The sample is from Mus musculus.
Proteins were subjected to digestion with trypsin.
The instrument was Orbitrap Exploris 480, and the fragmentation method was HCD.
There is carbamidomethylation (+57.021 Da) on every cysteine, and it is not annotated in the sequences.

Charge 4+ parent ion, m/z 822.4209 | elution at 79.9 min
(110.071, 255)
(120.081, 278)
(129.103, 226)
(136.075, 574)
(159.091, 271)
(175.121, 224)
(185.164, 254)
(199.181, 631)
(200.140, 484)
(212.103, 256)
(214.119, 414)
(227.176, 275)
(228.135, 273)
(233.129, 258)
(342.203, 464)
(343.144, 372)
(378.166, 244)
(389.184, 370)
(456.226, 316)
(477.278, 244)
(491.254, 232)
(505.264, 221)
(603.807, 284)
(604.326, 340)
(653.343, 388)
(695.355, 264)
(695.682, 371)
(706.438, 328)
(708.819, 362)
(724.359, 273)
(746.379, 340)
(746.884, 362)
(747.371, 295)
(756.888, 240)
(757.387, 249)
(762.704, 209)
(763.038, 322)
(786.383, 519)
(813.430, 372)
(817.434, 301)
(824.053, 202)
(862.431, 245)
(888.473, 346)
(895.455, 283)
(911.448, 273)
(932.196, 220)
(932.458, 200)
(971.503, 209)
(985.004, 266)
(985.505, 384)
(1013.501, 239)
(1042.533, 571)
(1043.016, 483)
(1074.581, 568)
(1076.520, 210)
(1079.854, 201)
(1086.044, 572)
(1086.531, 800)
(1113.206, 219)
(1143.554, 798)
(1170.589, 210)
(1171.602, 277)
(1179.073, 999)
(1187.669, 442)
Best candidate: LLDYVVNIADSN[+0.9840]GNTALHYSVSHANFPVVR
Reliability: moderate
Also possible: LLDYVVNIADSNGN[+0.9840]TALHYSVSHANFPVVR - very weak
The doubt is over which residue is modified.
Precursor neutral mass: 3285.654 Da
Fragment ions, taking the likeliest candidate:
(110.071, 255) (immonium H)
(120.081, 278) (immonium F)
(129.103, 226) (?)
(136.075, 574) (immonium Y)
(159.091, 271) (?)
(175.121, 224) (y(1))
(185.164, 254) (?)
(199.181, 631) (a(2))
(200.140, 484) (?)
(212.103, 256) (?)
(214.119, 414) (?)
(227.176, 275) (b(2))
(228.135, 273) (?)
(233.129, 258) (?)
(342.203, 464) (b(3))
(343.144, 372) (?)
(378.166, 244) (int. DYV)
(389.184, 370) (?)
(456.226, 316) (?)
(477.278, 244) (?)
(491.254, 232) (int. LDYV)
(505.264, 221) (b(4))
(603.807, 284) (?)
(604.326, 340) (b(5))
(653.343, 388) (?)
(695.355, 264) (y(19)³⁺)
(695.682, 371) (?)
(706.438, 328) (?)
(708.819, 362) (?)
(724.359, 273) (y(20)³⁺)
(746.379, 340) (?)
(746.884, 362) (?)
(747.371, 295) (?)
(756.888, 240) (y(13)²⁺)
(757.387, 249) (y(13)²⁺+i)
(762.704, 209) (y(21)³⁺)
(763.038, 322) (y(21)³⁺+i)
(786.383, 519) (y(22)³⁺)
(813.430, 372) (y(14)²⁺)
(817.434, 301) (b(7))
(824.053, 202) (?)
(862.431, 245) (?)
(888.473, 346) (?)
(895.455, 283) (?)
(911.448, 273) (?)
(932.196, 220) (?)
(932.458, 200) (?)
(971.503, 209) (?)
(985.004, 266) (y(18)²⁺)
(985.505, 384) (y(18)²⁺+i)
(1013.501, 239) (?)
(1042.533, 571) (y(19)²⁺)
(1043.016, 483) (?)
(1074.581, 568) (?)
(1076.520, 210) (?)
(1079.854, 201) (?)
(1086.044, 572) (y(20)²⁺)
(1086.531, 800) (?)
(1113.206, 219) (?)
(1143.554, 798) (y(21)²⁺)
(1170.589, 210) (?)
(1171.602, 277) (?)
(1179.073, 999) (y(22)²⁺)
(1187.669, 442) (?)